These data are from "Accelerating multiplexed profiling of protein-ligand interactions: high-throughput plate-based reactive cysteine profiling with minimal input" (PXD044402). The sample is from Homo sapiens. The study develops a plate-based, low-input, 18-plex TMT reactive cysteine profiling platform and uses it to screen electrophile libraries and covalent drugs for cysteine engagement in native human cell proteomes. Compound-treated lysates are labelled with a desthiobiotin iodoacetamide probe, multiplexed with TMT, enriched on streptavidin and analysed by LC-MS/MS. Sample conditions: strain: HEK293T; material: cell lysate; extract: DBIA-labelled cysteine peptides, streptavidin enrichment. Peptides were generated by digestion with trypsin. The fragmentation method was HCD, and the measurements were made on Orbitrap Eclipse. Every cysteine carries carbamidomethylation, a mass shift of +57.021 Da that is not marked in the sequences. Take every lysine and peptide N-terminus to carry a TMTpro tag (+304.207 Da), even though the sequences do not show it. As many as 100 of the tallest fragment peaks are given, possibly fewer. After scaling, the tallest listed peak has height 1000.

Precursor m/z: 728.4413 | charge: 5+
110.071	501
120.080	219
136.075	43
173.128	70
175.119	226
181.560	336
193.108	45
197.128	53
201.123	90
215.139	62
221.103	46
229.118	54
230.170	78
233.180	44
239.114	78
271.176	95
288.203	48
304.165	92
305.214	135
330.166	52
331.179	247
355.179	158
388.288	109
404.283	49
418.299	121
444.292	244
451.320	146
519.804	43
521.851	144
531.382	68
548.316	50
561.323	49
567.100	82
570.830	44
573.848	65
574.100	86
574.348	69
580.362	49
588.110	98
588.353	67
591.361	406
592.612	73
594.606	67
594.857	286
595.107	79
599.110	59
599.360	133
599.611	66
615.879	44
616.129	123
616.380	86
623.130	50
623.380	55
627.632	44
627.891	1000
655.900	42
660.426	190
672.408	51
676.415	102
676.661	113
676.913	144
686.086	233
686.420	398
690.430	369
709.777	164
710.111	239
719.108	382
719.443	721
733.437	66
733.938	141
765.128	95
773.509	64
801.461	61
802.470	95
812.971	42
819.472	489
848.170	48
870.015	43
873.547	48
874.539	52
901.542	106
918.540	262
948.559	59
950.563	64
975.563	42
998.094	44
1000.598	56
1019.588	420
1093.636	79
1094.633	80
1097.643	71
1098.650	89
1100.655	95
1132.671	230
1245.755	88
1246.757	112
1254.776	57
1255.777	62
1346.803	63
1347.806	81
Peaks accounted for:
- y1, 175.119
- y2, 288.203
- y4, 444.292
- y5, 591.361
- y6, 690.430
- y7, 819.472
- y8, 918.540
- y9, 1019.588
- y10, 1132.671
- y11, 1245.755
- y11(2+), 623.380
- y12, 1346.803
- b1, 418.299
- b2, 531.382
- b3, 660.426
- b4, 773.509
- b6(2+), 521.851
- b8, 1254.776
- b8(2+), 627.891
- b9(2+), 676.415
- b10(2+), 733.437
- b13(3+), 686.086
- b14(3+), 719.108
- y2-17, 271.176
- y7-18, 801.461
- int TV-28, 173.128
- int TL-18, 197.128
- int TV, 201.123
- int TL, 215.139
- int HT-18, 221.103
- int VE, 229.118
- int HT, 239.114
- int VFG, 304.165
- int TVE, 330.166
- int PNTGK, 802.470
- int PNTGKV, 901.542
- imm. H, 110.071
- imm. F, 120.080
- cleaved tag, 305.214
- b9(2+) iso1, 676.913
- b13(3+) iso1, 686.420
- b14(3+) iso1, 719.443
- y11 iso1, 1246.757
- b8 iso1, 1255.777
- y12 iso1, 1347.806
ID: ILELLRPDPNTGKVHTLLTVEVFGVIR, 0.99
Molecular formula: C155[13C]14H283N39[15N]4O44
Calculated monoisotopic mass: 3637.1580 Da
Precursor mass error: +3.3 ppm
Share of listed intensity explained: 64%
Bond coverage: 21 of 26
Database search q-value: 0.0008
Protein match: Splicing factor 3B subunit 3 (SF3B3, Q15393)
Position in protein: 37-63
Residues whose order the peaks leave open: L5-R6, P7-D8, T11-K13, G24-V25